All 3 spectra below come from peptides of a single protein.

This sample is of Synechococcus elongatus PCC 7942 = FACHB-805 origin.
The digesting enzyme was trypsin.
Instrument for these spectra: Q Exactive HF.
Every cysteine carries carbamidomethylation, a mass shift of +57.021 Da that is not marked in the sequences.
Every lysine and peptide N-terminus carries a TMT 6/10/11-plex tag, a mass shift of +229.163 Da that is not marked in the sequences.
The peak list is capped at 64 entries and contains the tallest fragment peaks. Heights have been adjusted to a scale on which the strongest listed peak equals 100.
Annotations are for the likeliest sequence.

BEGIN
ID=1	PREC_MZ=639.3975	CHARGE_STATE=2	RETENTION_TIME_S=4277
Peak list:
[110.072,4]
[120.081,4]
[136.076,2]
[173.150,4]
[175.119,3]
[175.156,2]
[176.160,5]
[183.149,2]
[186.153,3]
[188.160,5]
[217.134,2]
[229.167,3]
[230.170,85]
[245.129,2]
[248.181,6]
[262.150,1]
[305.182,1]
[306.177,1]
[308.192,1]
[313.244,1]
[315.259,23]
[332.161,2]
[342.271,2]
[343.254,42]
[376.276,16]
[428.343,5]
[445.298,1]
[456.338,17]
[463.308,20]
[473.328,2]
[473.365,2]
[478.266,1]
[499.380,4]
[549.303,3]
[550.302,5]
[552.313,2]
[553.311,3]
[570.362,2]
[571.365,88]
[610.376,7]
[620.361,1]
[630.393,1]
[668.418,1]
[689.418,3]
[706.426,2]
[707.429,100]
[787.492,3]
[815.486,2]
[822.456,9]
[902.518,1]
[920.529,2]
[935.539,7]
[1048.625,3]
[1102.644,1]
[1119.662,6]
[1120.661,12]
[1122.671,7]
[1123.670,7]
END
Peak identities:
y1 +K	376.28
y2 +S	463.31
y3 +F	610.38
y4 +P	707.43
y5 +D	822.46
y6 +L	935.54
b1 +L	343.25
b2 +L	456.34
b3 +D	571.37
b4 +P	668.42
b5 +F	815.49
b6 +S	902.52
y2-H2O	445.30
y4-H2O	689.42
a1	315.26
a2	428.34
a5	787.49
p-H2O++	630.39
internal PF-CO	217.13
internal PF	245.13
internal PFS	332.16
immonium F	120.08
cleaved tag	230.17
Likeliest peptide: LLDPFSK
Confidence in the match: 99%

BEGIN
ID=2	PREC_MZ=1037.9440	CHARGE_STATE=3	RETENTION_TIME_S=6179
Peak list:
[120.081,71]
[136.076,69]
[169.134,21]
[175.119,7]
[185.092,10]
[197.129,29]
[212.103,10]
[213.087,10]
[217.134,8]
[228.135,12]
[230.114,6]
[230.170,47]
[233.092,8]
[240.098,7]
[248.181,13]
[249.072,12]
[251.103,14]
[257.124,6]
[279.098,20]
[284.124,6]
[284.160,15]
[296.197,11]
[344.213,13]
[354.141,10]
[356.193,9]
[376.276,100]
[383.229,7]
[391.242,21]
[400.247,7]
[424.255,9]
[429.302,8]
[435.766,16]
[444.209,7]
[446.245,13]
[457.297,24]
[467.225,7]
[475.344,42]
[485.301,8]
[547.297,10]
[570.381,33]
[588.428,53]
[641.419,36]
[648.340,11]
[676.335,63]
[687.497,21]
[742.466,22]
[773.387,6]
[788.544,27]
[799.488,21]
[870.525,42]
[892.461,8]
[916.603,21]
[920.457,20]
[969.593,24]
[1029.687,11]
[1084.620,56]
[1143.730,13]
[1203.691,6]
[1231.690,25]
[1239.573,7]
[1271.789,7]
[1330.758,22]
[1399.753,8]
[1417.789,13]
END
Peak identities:
y1 +K	376.28
y2 +V	475.34
y3 +L	588.43
y4 +V	687.50
y5 +T	788.54
y6 +Q	916.60
y7 +L	1029.69
y8 +N	1143.73
y9 +Q	1271.79
b1 +N	344.21
b2 +I	457.30
b3 +L	570.38
b4 +A	641.42
b5 +T	742.47
b6 +G	799.49
b7 +A	870.53
b8 +V	969.59
b9 +D	1084.62
b10 +F	1231.69
b11 +V	1330.76
b12 +S	1417.79
a2	429.30
a10	1203.69
internal PV-CO	169.13
internal SP	185.09
internal PV	197.13
internal QT-H2O	212.10
internal VQ	228.14
internal QT	230.11
internal QQ	257.12
internal VSP	284.16
internal PVV	296.20
internal VQQ	356.19
internal VSPV	383.23
internal PVVQ	424.26
immonium F	120.08
cleaved tag	230.17
Likeliest peptide: NILATGAVDFVSPVVQQNLQTVLVK
Confidence in the match: 99%

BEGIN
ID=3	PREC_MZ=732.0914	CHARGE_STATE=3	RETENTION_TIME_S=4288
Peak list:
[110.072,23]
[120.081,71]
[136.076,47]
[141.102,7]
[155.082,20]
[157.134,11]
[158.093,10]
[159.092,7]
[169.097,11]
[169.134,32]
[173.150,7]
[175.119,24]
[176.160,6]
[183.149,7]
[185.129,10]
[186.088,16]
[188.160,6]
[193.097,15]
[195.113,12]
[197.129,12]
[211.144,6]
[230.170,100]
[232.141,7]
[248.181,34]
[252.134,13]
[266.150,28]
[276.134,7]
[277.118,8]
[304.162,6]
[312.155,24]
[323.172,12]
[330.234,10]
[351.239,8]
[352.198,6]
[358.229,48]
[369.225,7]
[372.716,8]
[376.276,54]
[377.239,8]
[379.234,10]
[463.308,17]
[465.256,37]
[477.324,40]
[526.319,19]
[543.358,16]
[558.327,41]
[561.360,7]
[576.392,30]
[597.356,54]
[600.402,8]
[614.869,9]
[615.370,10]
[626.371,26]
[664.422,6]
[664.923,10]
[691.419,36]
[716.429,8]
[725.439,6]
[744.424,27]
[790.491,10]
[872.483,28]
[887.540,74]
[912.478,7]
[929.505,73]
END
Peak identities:
y1 +K	376.28
y2 +T	477.32
y3 +V	576.39
y4 +D	691.42
y5 +V	790.49
y6 +P	887.54
b1 +Q	358.23
b3 +PA	526.32
b4 +A	597.36
b5 +F	744.42
b6 +Q	872.48
b7 +G	929.51
b7-NH3	912.48
a1	330.23
a5	716.43
internal PA-CO	141.10
internal GP	155.08
internal AL-CO	157.13
internal QG-CO	158.09
internal PA	169.10
internal PV-CO	169.13
internal LP-CO	183.15
internal AL	185.13
internal QG	186.09
internal PP	195.11
internal PV	197.13
internal LP	211.14
internal GPP	252.13
internal PPA	266.15
internal FQ	276.13
internal PVD	312.16
internal GPPA	323.17
internal PPAL	379.23
immonium F	120.08
cleaved tag	230.17
Likeliest peptide: QPAAFQGPPALPVDVTK
Confidence in the match: 99%

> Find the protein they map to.
Secretion protein HlyD (Synpcc7942_2368, Q31KM1).

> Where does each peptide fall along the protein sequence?
QPAAFQGPPALPVDVTK (32-48), LLDPFSK (236-242), NILATGAVDFVSPVVQQNLQTVLVK (243-267).

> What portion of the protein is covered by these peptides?
49 of 376 residues; coverage 13%.